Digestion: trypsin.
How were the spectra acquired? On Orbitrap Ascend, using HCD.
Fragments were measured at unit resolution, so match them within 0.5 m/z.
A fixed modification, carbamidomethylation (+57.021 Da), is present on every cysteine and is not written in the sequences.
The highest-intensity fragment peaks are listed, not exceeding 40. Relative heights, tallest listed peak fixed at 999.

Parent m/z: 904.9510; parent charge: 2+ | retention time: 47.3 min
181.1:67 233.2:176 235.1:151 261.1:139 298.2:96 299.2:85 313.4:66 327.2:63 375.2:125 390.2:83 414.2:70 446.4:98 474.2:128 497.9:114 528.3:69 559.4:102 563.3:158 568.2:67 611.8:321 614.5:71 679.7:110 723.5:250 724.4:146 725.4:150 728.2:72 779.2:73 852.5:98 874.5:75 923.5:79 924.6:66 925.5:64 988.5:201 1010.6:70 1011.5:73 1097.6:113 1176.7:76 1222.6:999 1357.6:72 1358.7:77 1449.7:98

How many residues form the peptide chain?
Length: 16 residues.

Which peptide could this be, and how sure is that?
{"IFVGGIPHNCGETELR[+10.0083]": "99%"}

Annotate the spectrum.
298.2 y2 | 528.3 y4 | 874.5 y7 | 988.5 y8 | 563.3 y9 2+ | 1222.6 y10 | 611.8 y10 2+ | 1449.7 y13 | 725.4 y13 2+ | 261.1 b2 | 474.2 b5 | 233.2 a2 | 446.4 a5 | 559.4 a6

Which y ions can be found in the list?
y2, y4, y7, y8, y9, y10 and y13.

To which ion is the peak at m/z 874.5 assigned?
Ion: y7. m/z: 874.5. Corresponds to the last 7 residues (CGETELR), charge 1+.